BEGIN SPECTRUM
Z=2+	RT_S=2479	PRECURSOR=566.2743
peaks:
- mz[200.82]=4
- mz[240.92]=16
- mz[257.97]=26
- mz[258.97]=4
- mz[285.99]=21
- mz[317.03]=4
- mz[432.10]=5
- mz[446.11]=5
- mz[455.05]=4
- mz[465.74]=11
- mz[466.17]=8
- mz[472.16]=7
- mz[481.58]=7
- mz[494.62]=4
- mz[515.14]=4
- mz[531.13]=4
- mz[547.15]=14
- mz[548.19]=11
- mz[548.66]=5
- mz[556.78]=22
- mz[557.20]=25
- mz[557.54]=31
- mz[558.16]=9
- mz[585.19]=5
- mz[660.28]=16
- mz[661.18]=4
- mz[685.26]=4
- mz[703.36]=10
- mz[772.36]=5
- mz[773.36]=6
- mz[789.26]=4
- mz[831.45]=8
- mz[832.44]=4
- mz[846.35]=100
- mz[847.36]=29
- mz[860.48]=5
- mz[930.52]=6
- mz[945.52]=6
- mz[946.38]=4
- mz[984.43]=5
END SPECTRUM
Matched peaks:
mz,ion
846.35,y8
557.54,precursor-H2O(2+)
847.36,y8 iso1
257.97,a2
285.99,b2
660.28,y6
547.15,y5
472.16,b4
945.52,y9
432.10,y4
585.19,b5
772.36,y7-NH3
789.26,y7
946.38,y9 iso1
317.03,y3
661.18,y6 iso1
Plausible peptides: {"WVGEIDDAAR": "99%"}
Formula: C49H74N14O17 | Theoretical neutral mass: 1130.5356 Da | Error: -1.4 ppm | Intensity explained: 60% | Bond coverage: 7 of 9 | Order not shown by the fragments: A8-R10

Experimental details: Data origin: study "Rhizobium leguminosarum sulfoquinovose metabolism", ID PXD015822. The biological source of the sample is Rhizobium cf. leguminosarum. Sample details: material: whole cell lysate; treatment: sulfoquinovose. Digestion: trypsin. Acquisition details: instrument LTQ Orbitrap Elite, fragmentation CID. The fragment scans are low resolution (about ±0.5 m/z).